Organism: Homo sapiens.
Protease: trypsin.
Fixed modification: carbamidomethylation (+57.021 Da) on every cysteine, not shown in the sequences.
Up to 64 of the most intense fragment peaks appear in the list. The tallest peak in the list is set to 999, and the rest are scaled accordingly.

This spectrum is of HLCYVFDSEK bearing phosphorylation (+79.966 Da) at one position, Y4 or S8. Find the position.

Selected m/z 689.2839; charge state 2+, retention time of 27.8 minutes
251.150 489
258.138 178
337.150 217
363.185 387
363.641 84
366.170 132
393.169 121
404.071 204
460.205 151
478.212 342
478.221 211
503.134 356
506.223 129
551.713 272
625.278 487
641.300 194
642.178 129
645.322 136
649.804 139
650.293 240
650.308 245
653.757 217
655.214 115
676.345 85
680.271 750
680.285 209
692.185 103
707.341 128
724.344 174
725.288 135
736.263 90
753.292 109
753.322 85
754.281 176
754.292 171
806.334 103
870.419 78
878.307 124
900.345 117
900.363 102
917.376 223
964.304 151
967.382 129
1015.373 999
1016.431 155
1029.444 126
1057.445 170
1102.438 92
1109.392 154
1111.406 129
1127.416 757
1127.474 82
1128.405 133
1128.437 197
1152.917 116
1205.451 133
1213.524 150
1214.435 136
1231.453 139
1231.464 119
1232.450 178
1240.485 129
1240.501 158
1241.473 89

It sits on Y4: HLCY[Phospho]VFDSEK. With the modification on Y4 there is a fit to y(3) at 363.185, y(5) at 625.278 and b(7) at 1015.373; with it on S8 there is not.

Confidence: 99%
Fragment ions:
251.150  b(2)
363.185  y(3)
393.169  b(3)-H2O
460.205  y(4)-H2O
478.212  y(4)
503.134  int(CY[Phospho]V)
551.713  b(8)²⁺
625.278  y(5)
680.271  prec-H2O²⁺
724.344  y(6)
725.288  a(5)
753.292  b(5)
900.345  b(6)
967.382  y(7)
1015.373  b(7)
1109.392  y(8)-H2O
1127.416  y(8)
1231.453  b(9)
1232.450  b(9) M+1
1240.501  y(9)